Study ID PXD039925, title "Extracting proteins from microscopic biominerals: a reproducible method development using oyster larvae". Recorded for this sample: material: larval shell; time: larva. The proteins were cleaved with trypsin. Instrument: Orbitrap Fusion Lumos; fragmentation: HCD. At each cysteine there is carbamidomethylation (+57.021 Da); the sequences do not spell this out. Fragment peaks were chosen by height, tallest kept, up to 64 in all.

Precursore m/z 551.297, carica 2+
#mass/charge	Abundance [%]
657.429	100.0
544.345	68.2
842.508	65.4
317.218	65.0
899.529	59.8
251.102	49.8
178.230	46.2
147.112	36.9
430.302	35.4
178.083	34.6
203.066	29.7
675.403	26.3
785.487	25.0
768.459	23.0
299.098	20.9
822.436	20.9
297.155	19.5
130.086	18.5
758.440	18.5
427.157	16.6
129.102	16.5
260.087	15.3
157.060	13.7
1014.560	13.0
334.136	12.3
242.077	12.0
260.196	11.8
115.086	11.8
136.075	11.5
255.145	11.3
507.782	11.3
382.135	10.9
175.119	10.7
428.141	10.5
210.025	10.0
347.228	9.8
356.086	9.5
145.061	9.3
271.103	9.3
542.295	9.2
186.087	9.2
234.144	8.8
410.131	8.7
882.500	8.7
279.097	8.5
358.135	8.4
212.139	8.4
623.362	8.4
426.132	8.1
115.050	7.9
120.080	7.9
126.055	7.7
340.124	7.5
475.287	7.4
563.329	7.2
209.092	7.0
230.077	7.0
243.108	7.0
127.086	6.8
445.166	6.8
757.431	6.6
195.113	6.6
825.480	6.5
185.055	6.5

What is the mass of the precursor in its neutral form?
The neutral mass is 1100.579 Da, from (m/z − 1.00728) × 2.

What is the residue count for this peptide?
11 amino acid residues.

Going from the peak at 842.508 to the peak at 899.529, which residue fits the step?
Subtraction gives 57.021, which matches the residue mass of glycine (G) (57.021).

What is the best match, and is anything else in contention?
SN[Deamidated]GGQLNIGLK
Confidence: 0.99
Not ruled out: n/a

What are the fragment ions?
y1 (147.112) | y2 (260.196) | y3 (317.218) | y4 (430.302) | y5 (544.345) | y6 (657.429) | y7 (785.487) | y8 (842.508) | y9 (899.529) | y10 (1014.560) | y10++ (507.782) | b2 (203.066) | b3 (260.087) | b5 (445.166) | y1-H2O (129.102) | y1-NH3 (130.086) | y7-NH3 (768.459) | y8-NH3 (825.480) | y9-NH3 (882.500) | b2-H2O (185.055) | b3-H2O (242.077) | b4-H2O (299.098) | b5-H2O (427.157) | b5-NH3 (428.141) | prec-H2O++ (542.295) | int(GG) (115.050) | int(GQ) (186.087) | int(N[Deamidated]GG) (230.077) | int(GGQ) (243.108) | int(N[Deamidated]GGQ) (358.135)

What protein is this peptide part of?
Uncharacterized protein (A0A8W8P3N7, Magallana gigas), residues 507 to 517; number of other genes with the same peptide: 1.

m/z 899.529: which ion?
Peak m/z 899.529 -> y9: the last 9 residues (GGQLNIGLK), charge 1+.

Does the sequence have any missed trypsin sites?
No, none.

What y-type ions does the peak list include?
y1, y2, y3, y4, y5, y6, y7, y8, y9 and y10.